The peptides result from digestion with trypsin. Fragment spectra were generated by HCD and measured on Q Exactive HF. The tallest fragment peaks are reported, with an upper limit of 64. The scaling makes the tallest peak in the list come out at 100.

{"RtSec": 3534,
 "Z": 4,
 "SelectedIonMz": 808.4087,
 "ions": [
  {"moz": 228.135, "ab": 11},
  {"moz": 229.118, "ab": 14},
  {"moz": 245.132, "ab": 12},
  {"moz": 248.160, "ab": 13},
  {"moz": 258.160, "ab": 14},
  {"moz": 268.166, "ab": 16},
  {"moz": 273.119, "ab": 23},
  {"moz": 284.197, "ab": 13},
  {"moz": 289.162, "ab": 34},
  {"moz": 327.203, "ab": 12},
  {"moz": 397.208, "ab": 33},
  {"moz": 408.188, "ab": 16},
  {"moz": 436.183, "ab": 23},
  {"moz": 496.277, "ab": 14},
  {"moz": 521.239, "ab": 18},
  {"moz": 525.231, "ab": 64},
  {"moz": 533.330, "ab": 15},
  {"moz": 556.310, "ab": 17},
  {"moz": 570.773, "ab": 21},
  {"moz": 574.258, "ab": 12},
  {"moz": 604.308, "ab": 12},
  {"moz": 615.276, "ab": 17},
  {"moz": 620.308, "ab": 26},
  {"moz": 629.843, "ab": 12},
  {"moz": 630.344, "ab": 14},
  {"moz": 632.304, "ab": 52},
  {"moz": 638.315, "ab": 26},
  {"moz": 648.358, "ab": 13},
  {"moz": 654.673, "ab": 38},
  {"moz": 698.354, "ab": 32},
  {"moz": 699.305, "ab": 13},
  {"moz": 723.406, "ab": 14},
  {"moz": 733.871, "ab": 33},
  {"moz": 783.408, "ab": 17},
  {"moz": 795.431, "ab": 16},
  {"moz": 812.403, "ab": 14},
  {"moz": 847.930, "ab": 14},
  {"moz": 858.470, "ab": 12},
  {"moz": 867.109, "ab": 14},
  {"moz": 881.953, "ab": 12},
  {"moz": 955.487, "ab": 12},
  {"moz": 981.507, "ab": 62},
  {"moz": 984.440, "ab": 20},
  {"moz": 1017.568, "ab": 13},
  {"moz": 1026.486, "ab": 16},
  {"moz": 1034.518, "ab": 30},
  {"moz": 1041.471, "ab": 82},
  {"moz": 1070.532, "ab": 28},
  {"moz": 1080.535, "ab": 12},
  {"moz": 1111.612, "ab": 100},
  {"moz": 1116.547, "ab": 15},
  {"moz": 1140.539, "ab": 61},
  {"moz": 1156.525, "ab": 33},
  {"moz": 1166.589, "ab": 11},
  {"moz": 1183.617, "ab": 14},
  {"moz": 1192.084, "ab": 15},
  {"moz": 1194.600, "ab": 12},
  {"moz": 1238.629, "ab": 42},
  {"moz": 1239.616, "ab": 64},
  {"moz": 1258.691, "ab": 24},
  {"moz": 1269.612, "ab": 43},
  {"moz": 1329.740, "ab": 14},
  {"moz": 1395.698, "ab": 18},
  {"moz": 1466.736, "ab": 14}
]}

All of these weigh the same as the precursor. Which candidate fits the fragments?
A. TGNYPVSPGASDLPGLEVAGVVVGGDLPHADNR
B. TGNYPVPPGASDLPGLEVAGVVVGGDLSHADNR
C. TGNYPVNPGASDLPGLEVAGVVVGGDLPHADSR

Option B.

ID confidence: firm
Peak assignments:
y(2) 289.162
y(7) 812.403
y(9) 984.440
y(10) 1041.471
y(10)^2+ 521.239
y(11) 1140.539
y(11)^2+ 570.773
y(12) 1239.616
y(12)^2+ 620.308
y(14) 1395.698
y(14)^2+ 698.354
y(15) 1466.736
y(15)^2+ 733.871
y(16)^2+ 783.408
y(17)^2+ 847.930
y(20)^2+ 981.507
y(20)^3+ 654.673
y(27)^3+ 867.109
b(3) 273.119
b(4) 436.183
b(6) 632.304
b(12) 1156.525
b(13) 1269.612
y(25)-NH3^2+ 1194.600
b(6)-NH3 615.276
a(4) 408.188
a(6) 604.308
int VAG 228.135
int DL 229.118
int LPG 268.166
int VAGV 327.203
int PGLE 397.208
int PGLEV 496.277
int PPGASD 525.231